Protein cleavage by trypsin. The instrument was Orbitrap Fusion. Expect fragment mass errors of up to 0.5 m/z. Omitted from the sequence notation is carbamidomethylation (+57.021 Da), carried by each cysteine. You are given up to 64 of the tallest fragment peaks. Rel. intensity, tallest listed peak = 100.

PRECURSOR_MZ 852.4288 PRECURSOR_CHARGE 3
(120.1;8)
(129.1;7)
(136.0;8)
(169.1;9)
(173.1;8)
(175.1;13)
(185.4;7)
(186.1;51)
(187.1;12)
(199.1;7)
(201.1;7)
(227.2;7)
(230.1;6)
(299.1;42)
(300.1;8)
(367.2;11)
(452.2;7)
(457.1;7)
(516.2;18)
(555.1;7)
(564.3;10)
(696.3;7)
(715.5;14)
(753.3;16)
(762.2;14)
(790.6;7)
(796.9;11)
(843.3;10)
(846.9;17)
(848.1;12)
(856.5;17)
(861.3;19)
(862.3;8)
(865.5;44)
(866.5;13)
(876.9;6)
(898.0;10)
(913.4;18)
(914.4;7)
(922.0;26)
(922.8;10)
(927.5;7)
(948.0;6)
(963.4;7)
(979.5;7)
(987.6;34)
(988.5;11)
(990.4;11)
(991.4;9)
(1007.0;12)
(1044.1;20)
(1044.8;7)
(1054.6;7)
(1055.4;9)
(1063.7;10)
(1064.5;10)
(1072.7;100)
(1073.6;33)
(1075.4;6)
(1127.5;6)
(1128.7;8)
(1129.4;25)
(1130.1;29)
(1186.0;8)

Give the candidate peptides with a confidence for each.
1. ANLLGLMLHSTYNHEVMDELVR, probability 99%

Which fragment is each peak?
immonium Y 136.0; b2-17 169.1; y1 175.1; b2 186.1; b3 299.1; b5-17 452.2; y4 516.2; b6-18 or y9(2+) 564.3; y12(2+) or y19(3+) 753.3; y6 762.2; y13(2+) 796.9; y7-18 843.3; y14-18(2+) 856.5; y7 861.3; y7 M+1 862.3; y14(2+) 865.5; y15(2+) 922.0; b9 963.4; y16(2+) 987.6; y8 990.4; y8 M+1 991.4; y17(2+) 1044.1; y18-18(2+) 1063.7; y18(2+) 1072.7; y9 1127.5; y19(2+) 1129.4; y20(2+) 1186.0

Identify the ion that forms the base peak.
What appears at m/z 1072.7 is y18(2+), namely the last 18 residues (GLMLHSTYNHEVMDELVR), charge 2+.

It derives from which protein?
CXXC-type zinc finger protein 1 (Cfp1, Q9W352, Drosophila melanogaster), residues 526 to 547.

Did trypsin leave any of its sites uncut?
No missed sites.